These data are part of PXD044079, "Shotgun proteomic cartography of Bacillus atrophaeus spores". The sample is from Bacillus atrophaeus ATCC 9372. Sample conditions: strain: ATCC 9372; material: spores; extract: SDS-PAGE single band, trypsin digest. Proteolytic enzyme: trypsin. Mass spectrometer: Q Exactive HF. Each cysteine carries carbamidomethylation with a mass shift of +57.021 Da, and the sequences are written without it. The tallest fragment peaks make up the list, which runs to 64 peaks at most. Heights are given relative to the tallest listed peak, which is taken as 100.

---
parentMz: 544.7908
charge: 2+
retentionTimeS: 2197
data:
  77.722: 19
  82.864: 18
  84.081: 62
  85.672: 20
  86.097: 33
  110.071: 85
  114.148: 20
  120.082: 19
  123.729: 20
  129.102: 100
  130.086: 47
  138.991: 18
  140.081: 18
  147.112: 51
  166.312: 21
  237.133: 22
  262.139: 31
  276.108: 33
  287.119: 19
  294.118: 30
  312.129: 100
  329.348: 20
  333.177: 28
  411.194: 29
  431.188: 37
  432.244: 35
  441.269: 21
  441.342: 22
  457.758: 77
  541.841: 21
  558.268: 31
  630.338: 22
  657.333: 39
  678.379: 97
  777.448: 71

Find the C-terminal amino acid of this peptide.
Lysine [K].

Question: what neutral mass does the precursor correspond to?
1087.567 Da. Working: subtract the proton mass 1.00728 from the m/z, then multiply by 2.

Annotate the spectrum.
312.129: b3, 129.102: y1-H2O, 678.379: y6, 110.071: immonium H, 457.758: y8(2+), 777.448: y7, 84.081: immonium K-NH3, 147.112: y1, 130.086: y1-NH3, 657.333: b6, 432.244: y4, 558.268: b5, 262.139: y2, 294.118: b3-H2O, 411.194: b4, 333.177: y3, 237.133: int(HV), 120.082: immonium F

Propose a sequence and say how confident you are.
SSHVFVVADK (very strong, 99%)

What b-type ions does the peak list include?
b3, b4, b5 and b6.

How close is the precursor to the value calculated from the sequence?
Expected m/z 544.7904; deviation +0.8 ppm.

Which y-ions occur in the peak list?
y1, y2, y3, y4, y6, y7 and y8.

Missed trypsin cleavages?
None were missed.